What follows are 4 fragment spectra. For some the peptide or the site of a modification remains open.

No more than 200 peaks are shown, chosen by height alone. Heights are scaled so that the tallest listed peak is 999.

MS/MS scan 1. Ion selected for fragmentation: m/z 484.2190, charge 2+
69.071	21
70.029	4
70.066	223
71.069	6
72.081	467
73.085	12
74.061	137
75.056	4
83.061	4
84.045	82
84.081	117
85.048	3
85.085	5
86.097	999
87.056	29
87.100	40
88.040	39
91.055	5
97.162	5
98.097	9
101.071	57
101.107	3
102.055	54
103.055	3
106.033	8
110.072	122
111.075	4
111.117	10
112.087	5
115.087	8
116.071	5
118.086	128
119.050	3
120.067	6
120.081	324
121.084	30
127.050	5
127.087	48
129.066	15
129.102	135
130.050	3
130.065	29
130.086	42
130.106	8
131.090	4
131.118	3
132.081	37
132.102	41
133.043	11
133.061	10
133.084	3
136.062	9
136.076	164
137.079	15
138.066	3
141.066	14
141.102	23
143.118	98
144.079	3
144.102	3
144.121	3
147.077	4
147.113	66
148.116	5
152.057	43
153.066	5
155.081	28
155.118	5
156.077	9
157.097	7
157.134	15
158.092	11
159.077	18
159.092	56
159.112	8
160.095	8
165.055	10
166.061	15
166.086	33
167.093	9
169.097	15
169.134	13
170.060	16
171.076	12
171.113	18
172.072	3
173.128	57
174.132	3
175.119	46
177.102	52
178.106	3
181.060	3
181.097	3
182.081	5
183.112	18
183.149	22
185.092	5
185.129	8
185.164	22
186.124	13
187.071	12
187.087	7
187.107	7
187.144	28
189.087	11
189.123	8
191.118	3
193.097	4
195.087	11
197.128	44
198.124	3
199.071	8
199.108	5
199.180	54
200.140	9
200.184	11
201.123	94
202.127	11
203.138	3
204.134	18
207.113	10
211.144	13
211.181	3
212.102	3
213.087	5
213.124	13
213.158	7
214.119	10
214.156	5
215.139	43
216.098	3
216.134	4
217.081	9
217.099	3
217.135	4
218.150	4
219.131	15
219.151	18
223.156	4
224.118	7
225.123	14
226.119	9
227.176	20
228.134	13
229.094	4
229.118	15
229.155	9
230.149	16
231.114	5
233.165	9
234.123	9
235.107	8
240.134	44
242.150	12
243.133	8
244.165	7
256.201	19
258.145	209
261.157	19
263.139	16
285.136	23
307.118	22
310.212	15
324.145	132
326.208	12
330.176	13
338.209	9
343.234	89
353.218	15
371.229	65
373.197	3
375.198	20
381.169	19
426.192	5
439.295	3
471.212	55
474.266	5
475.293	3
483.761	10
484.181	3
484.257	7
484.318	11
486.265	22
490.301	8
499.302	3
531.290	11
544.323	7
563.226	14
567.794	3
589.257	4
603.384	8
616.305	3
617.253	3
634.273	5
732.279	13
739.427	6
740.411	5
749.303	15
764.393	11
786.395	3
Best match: not identified

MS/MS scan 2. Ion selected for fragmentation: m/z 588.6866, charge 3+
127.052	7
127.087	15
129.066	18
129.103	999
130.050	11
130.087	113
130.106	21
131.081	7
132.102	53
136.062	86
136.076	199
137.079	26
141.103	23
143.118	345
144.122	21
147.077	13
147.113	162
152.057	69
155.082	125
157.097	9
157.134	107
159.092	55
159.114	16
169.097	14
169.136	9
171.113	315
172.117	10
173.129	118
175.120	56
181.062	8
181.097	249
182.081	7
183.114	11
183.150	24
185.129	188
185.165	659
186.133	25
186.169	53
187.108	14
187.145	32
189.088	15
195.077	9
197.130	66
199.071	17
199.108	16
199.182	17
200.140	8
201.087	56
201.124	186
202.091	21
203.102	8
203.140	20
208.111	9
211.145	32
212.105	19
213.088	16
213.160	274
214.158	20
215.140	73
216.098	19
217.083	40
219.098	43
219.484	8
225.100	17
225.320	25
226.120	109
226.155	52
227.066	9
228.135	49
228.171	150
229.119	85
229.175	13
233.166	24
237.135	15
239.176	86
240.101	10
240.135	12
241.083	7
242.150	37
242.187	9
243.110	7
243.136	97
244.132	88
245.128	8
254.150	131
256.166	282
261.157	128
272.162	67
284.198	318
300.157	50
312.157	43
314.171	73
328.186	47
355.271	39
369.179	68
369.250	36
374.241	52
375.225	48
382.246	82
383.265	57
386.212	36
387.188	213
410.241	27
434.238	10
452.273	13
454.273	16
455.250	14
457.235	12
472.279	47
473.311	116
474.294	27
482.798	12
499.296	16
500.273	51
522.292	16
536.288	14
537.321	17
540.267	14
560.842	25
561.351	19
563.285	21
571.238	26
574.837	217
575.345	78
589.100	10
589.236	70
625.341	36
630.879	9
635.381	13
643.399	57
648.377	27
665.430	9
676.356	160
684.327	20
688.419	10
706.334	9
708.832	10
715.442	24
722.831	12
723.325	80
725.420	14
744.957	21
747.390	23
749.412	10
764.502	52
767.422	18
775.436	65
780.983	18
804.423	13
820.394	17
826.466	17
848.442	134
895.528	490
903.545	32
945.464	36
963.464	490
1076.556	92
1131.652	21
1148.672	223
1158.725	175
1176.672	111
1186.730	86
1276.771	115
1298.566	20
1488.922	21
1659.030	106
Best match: not identified

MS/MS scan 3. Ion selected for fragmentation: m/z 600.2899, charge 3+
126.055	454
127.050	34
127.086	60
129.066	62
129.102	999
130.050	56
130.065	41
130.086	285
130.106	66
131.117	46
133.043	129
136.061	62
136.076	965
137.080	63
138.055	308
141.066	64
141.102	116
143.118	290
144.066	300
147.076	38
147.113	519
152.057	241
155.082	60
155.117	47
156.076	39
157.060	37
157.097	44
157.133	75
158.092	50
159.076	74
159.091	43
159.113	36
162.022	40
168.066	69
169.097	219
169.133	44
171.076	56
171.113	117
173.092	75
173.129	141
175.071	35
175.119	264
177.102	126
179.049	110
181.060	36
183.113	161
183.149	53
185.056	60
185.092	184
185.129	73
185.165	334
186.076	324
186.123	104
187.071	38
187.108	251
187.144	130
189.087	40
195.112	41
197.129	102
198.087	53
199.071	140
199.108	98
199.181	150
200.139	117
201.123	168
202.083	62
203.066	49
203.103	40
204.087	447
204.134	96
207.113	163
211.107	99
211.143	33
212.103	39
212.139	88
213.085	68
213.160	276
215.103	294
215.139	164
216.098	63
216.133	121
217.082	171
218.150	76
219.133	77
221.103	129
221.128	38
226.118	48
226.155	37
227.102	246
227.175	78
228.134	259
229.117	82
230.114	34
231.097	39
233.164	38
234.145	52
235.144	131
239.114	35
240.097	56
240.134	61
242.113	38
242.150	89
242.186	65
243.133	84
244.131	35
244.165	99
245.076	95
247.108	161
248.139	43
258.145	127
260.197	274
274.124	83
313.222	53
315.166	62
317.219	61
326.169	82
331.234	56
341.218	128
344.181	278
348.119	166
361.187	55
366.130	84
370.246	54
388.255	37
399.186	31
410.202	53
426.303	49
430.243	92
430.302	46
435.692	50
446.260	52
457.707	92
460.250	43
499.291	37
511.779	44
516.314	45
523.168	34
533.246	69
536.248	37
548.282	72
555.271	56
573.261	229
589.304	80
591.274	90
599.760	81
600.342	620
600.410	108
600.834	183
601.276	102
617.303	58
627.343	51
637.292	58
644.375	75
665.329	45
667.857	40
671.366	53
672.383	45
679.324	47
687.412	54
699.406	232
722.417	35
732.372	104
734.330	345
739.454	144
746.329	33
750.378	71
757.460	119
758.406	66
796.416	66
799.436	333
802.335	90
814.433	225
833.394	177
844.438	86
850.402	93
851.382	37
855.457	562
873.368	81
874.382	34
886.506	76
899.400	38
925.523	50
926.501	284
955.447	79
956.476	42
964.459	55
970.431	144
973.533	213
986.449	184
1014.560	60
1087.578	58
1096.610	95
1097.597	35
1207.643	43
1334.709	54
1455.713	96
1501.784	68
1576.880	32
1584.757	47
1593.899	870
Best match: VDEYDYSKPIQ(deam)GQQK (unlikely, 20%); alternatively VDEYDYSKPIQGQQ(deam)K (unlikely, 20%); alternatively VDEYDYSKPIQGQ(deam)QK (unlikely, 15%)
The site of the modification is ambiguous.
Explained peaks, assuming the first:
| m/z | ion |
|---|---|
| 147.11 | y1+ |
| 460.25 | y4+ |
| 589.30 | y5+ |
| 799.44 | y7+ |
| 1014.56 | y9+ |
| 1455.71 | y12+ |
| 1584.76 | y13+ |
| 850.40 | y14++ |
| 215.10 | b2+ |
| 129.10 | y1-H2O+ |
| 130.09 | y1-NH3+ |
| 258.15 | y2-NH3+ |
| 187.11 | a2+ |
| 136.08 | Imm-Y |
| 137.08 | Imm-Y 13C |

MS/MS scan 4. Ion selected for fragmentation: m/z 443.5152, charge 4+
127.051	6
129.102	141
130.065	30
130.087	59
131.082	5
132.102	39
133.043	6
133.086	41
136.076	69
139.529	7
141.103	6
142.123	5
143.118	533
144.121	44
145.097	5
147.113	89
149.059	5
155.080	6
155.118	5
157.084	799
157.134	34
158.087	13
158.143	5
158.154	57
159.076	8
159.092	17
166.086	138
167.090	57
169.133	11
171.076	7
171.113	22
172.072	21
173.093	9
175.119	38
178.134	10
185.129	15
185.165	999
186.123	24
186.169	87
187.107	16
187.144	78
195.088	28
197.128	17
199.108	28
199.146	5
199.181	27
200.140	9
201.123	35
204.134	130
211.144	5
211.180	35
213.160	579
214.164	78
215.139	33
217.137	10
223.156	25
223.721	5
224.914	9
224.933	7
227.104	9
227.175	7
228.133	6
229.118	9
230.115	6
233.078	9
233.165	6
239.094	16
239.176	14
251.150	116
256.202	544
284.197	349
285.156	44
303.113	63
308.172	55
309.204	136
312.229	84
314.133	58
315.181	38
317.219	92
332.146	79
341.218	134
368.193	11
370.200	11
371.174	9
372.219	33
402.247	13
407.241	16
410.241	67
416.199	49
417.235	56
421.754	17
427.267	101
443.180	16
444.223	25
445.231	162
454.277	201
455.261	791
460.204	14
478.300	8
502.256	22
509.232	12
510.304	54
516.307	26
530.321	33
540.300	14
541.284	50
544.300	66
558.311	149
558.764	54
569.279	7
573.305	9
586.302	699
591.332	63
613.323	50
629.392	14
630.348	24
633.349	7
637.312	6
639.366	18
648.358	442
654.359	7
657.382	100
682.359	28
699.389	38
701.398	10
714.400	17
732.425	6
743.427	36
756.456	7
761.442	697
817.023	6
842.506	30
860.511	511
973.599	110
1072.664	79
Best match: (cam)-LLGNMIVIVLGHHLGK (probable, 90%)
Modified residues: carbamidomethylation on the N-terminus; Mass error: -1.2 ppm
Explained peaks:
| m/z | ion |
|---|---|
| 147.11 | y1+ |
| 204.13 | y2+ |
| 317.22 | y3+ |
| 454.28 | y4+ |
| 591.33 | y5+ |
| 648.36 | y6+ |
| 761.44 | y7+ |
| 860.51 | y8+ |
| 973.60 | y9+ |
| 1072.66 | y10+ |
| 171.11 | b1+ |
| 284.20 | b2+ |
| 341.22 | b3+ |
| 455.26 | b4+ |
| 586.30 | b5+ |
| 699.39 | b6+ |
| 129.10 | y1-H2O+ |
| 130.09 | y1-NH3+ |
| 186.12 | y2-H2O+ |
| 187.11 | y2-NH3+ |
| 569.28 | b5-NH3+ |
| 682.36 | b6-NH3+ |
| 143.12 | a1+ |
| 256.20 | a2+ |
| 427.27 | a4+ |
| 558.31 | a5+ |
| 172.07 | internal GN |
| 185.17 | internal IV-CO |
| 195.09 | internal GH |
| 213.16 | internal IV |
| 223.16 | internal HL-CO |
| 251.15 | internal HL |
| 285.16 | internal LGN |
| 303.11 | internal GNM |
| 308.17 | internal LGH |
| 312.23 | internal VIV |
| 332.15 | internal GHH |
| 407.24 | internal VLGH |
| 416.20 | internal LGNM |
| 445.23 | internal LGHH |
| 144.12 | a1+ 13C |
| 186.17 | internal IV-CO 13C |
| 214.16 | internal IV 13C |

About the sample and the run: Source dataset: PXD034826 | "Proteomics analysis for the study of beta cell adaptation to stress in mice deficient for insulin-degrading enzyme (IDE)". The sample was taken from Mus musculus. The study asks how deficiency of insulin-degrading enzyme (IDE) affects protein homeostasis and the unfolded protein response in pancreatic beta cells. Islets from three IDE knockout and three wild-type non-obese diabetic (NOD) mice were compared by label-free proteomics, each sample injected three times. Proteins were subjected to digestion with trypsin. The spectra were recorded on timsTOF. Charge deconvolution was applied to those fragments whose charge was readable.